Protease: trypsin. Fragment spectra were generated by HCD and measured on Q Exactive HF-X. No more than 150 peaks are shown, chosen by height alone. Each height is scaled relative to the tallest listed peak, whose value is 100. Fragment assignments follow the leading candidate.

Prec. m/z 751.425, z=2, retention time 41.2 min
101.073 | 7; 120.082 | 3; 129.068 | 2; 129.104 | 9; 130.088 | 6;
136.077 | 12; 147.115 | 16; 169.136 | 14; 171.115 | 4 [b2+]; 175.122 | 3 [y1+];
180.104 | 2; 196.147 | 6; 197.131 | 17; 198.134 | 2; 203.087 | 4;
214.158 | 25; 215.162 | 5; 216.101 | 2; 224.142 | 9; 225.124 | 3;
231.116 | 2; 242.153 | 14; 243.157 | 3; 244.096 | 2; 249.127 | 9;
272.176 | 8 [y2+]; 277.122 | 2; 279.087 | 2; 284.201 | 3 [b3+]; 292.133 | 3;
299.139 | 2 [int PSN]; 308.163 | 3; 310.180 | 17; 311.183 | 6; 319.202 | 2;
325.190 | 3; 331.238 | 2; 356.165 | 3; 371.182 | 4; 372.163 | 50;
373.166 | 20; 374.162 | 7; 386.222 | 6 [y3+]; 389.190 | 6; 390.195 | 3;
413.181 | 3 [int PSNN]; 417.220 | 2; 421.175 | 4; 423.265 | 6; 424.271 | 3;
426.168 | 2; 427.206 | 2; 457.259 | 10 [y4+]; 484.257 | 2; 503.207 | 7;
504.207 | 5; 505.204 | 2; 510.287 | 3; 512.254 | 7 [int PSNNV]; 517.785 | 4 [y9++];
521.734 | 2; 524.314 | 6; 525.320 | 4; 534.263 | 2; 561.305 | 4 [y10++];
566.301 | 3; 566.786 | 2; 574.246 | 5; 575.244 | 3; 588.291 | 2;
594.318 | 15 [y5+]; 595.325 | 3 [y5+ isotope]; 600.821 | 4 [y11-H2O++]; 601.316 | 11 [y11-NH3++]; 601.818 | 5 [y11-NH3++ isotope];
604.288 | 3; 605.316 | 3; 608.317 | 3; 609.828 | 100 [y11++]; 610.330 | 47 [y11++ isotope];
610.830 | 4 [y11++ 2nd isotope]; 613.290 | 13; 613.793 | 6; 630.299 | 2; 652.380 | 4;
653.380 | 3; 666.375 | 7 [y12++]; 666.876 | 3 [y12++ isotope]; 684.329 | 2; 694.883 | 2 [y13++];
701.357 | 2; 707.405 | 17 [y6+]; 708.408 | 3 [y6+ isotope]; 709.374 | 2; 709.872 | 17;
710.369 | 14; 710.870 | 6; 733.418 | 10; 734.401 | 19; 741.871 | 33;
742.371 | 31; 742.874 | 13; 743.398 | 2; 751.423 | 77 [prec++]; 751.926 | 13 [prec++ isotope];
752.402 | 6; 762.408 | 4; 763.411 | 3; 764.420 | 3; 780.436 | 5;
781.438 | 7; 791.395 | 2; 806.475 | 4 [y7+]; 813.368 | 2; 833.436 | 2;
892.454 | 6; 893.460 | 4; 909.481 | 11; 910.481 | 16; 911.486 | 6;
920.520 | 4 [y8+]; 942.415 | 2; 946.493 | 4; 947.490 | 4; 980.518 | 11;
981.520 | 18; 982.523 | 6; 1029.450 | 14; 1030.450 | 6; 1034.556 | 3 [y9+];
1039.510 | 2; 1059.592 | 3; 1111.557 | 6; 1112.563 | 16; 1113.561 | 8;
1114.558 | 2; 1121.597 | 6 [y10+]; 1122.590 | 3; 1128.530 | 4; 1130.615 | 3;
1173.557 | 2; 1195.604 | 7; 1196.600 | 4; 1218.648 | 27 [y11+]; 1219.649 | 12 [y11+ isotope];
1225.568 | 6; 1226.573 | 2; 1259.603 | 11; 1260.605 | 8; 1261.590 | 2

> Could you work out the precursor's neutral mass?
1500.835 Da. Working: subtract the proton mass 1.00728 from the m/z, then multiply by 2.

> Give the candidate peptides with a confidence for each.
IGIPSNNVLHANPR, 99%
Another precursor seems to contribute: QLM(ox)MAEQQTLYK/2 at m/z 750.38, with y1+ 147.12, b2+ 242.15, y2+ 310.18, b3+ 389.19, y3+ 423.27, y4+ 524.31, y5+ 652.38, y6+ 780.44, y7+ 909.48, y8+ 980.52, y9+ 1111.56